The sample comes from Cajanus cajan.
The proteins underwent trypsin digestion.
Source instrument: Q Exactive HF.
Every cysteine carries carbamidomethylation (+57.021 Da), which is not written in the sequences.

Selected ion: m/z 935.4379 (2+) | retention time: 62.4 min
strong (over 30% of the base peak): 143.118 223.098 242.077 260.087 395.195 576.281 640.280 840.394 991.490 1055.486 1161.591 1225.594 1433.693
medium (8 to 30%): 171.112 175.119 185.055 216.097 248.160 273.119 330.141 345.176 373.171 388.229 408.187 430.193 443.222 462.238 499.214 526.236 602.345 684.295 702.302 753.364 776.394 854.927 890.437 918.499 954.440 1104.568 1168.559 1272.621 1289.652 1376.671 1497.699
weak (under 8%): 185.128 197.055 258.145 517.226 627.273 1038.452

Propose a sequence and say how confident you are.
DSGIGSQGITNSINMM[Oxidation]TK
P(correct): 95%

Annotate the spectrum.
m/z 242.08: b3-H2O
m/z 1055.49: y9
m/z 1161.59: y11-CH4SO
m/z 640.28: y5
m/z 991.49: y9-CH4SO
m/z 1225.59: y11
m/z 576.28: y10-NH3++
m/z 840.39: y7
m/z 260.09: b3
m/z 143.12: internal GI-CO
m/z 395.20: y3
m/z 954.44: y8
m/z 345.18: a4
m/z 753.36: y6
m/z 526.24: y4
m/z 185.06: b2-H2O
m/z 1497.70: y14
m/z 776.39: y7-CH4SO
m/z 890.44: y8-CH4SO
m/z 430.19: b5
m/z 273.12: internal GSQ
m/z 462.24: y4-CH4SO
m/z 702.30: b8
m/z 684.30: b8-H2O
m/z 248.16: y2
m/z 499.21: b6-H2O
m/z 1168.56: y10
m/z 1289.65: y12-CH4SO
m/z 1104.57: y10-CH4SO
m/z 216.10: internal SQ
m/z 373.17: b4
m/z 171.11: internal GI
m/z 330.14: internal GSQG
m/z 517.23: b6
m/z 258.15: internal SGI
m/z 627.27: b7-H2O
m/z 1038.45: y9-NH3